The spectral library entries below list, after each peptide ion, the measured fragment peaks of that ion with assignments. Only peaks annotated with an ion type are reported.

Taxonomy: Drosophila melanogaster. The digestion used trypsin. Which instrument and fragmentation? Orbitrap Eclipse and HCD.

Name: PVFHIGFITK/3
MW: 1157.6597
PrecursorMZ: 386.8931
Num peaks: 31
110.071 96 Imm-H
120.081 100 Imm-F
129.102 77 y1-H2O
130.086 52 y1-NH3
147.113 49 y1
169.133 59 a2
197.128 37 b2
230.150 19 y2-H2O
241.131 12 b4 2+
248.160 83 y2
318.181 29 int IGF
326.184 13 b6 2+
343.233 6 y3-H2O
344.196 16 b3
361.245 17 y3
384.203 31 int VFH
398.219 13 int FHI
408.242 21 y7 2+
419.229 9 int GFIT
453.260 33 a4
455.239 21 int FHIG
481.255 42 b4
481.775 5 y8 2+
508.312 8 y4
565.333 59 y5
594.338 6 b5
651.360 22 b6
678.416 33 y6
770.432 11 a7
798.427 17 b7
815.471 16 y7
How sure: 0.99

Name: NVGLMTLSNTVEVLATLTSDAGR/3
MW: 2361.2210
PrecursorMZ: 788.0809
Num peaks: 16
175.119 17 y1
186.124 43 a2
214.118 36 b2
271.140 21 b3
303.178 37 y3
505.236 35 y5
606.284 84 y6
712.370 16 b7-NH3
719.369 47 y7
820.416 86 y8
873.443 20 y9-H2O
891.451 100 y9
1004.534 33 y10
1103.610 19 y11
1232.645 26 y12
1259.629 17 b12
How sure: 0.99